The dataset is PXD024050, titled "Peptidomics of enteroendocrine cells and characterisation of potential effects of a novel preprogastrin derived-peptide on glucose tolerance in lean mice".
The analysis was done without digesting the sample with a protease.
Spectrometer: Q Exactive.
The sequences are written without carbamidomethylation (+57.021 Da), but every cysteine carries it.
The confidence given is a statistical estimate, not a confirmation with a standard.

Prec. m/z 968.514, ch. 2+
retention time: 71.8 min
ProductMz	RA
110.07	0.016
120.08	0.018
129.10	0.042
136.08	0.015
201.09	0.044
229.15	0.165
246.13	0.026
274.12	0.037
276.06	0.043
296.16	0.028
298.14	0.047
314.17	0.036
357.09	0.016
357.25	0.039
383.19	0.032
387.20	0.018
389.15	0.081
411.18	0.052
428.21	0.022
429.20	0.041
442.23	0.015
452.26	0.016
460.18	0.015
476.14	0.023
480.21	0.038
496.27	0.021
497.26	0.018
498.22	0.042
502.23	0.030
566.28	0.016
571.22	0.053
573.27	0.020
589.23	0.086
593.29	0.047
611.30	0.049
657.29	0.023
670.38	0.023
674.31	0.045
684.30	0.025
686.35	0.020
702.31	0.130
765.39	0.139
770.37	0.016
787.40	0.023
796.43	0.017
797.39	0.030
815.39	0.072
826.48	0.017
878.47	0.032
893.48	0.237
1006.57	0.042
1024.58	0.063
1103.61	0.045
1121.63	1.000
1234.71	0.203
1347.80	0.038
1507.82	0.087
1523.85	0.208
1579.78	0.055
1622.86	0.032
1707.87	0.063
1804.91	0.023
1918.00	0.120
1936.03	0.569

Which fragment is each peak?
229.15 -> y2+; 357.25 -> y3+; 670.38 -> y6+; 826.48 -> y7+; 1024.58 -> y9+; 1121.63 -> y10+; 1234.71 -> y11+; 1347.80 -> y12+; 1507.82 -> y13+; 1622.86 -> y14+; 201.09 -> b2+; 314.17 -> b3+; 429.20 -> b4+; 589.23 -> b5+; 702.31 -> b6+; 815.39 -> b7+; 1579.78 -> b14+; 1707.87 -> b15+; 1804.91 -> b16+; 1006.57 -> y9-H2O+; 1103.61 -> y10-H2O+; 296.16 -> b3-H2O+; 411.18 -> b4-H2O+; 571.22 -> b5-H2O+; 684.30 -> b6-H2O+; 797.39 -> b7-H2O+; 674.31 -> a6+; 787.40 -> a7+; 1936.03 -> p+; 246.13 -> internal CI-CO; 274.12 -> internal CI; 276.06 -> internal DC; 387.20 -> internal CIL; 389.15 -> internal LDC; 442.23 -> internal PTDK; 452.26 -> internal PPTR; 460.18 -> internal ALDC; 502.23 -> internal LDCI

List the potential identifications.
#1 EALDCILPPTRPTDKPL (0.99)

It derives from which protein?
Elongation factor 1-alpha 1 (Eef1a1, P10126), residues 230 to 246.

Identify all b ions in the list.
b2, b3, b4, b5, b6, b7, b14, b15 and b16.

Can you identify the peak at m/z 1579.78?
Peak m/z 1579.78 -> b14+: the first 14 residues (EALDCILPPTRPTD), charge 1+.

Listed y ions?
y2, y3, y6, y7, y9, y10, y11, y12, y13 and y14.